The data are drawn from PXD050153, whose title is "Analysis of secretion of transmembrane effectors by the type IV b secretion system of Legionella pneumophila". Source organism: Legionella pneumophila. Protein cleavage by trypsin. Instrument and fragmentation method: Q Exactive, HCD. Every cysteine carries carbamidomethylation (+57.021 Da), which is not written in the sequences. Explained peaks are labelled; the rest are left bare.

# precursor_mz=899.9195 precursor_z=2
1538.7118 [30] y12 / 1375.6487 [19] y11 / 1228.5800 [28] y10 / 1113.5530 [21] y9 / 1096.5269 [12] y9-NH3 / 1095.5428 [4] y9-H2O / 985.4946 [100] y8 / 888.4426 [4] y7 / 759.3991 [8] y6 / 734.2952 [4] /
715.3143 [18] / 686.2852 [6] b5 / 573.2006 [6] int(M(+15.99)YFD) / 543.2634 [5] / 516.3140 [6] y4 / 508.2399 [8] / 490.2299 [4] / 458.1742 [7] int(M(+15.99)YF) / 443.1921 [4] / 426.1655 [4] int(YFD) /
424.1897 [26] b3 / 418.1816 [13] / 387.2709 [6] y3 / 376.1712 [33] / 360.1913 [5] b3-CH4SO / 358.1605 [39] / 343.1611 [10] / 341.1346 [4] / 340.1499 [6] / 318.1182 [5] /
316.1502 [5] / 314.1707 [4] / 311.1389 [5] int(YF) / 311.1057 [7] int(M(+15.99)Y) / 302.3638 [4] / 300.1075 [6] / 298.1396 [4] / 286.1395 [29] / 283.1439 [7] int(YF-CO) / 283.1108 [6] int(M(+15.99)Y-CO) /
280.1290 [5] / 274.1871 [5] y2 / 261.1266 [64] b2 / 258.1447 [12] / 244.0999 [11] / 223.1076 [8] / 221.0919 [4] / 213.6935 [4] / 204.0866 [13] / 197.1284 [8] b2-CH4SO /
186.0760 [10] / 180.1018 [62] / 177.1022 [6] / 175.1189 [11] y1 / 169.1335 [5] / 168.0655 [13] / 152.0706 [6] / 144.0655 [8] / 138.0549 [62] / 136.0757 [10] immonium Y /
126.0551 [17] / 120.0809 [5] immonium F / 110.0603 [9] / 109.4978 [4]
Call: IM(+15.99)YFDQPENEEIVR (prob. 99%)
Mods: oxidation on M2; Calculated mass: 1797.8244 Da; Precursor mass error: +0.1 ppm; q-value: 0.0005